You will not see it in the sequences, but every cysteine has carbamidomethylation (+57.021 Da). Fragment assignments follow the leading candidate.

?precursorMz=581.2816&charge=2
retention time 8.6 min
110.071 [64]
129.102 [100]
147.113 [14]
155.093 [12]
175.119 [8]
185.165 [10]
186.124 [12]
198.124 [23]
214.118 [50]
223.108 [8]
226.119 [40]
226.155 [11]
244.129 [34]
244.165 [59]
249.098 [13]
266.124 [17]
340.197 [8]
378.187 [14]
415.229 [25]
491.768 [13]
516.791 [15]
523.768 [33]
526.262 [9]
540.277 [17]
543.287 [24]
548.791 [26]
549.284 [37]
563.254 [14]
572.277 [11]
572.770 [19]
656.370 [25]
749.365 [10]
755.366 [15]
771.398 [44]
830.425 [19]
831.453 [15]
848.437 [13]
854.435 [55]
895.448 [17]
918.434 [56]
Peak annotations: 147.113 y1 +K, 244.165 y2 +P, 415.229 y4 +GN, 543.287 y5 +Q, 656.370 y6 +I, 771.398 y7 +D, 918.434 y8 +M(+15.99), 523.768 y9(2+) +K, 244.129 b2 +N(+0.98)K, 129.102 y1-H2O, 226.155 y2-H2O, 340.197 y3-H2O, 526.262 y5-NH3, 854.435 y8-CH4SO, 491.768 y9-CH4SO(2+), 226.119 b2-H2O, 549.284 parent-CH4SO(2+), 572.277 parent-H2O(2+), 572.770 parent-NH3(2+)
Suggested sequence: N(+0.98)KM(+15.99)DIQGNPK
Match probability: 0.98
Runners-up: none found
Modified residues: deamidation on N1 and oxidation on M3
Chemical formula: C47H80N14O18S
Monoisotopic mass: 1160.5496 Da
Precursor mass error: -0.8 ppm
Intensity explained: 61%
Bonds covered: 8 of 9
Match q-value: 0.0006
Protein: Myosin-binding protein H-like (MYBPHL, A2RUH7)
Location: 297-306

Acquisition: Taxon: Homo sapiens. Deep label-free proteomics of cardiac biopsies taken during mitral valve surgery from patients with mitral valve regurgitation and dilated left atrium but no atrial fibrillation, comparing right atrium, left atrium and left ventricle. These runs cover only right atrial biopsies from three individuals, each pre-fractionated into 12 high-pH fractions. Conditions of this sample: material: right atrium biopsy; clinical group: mitral valve regurgitation; fraction: 12. Protease: trypsin. For these measurements the instrument was Q Exactive and fragmentation was done by HCD.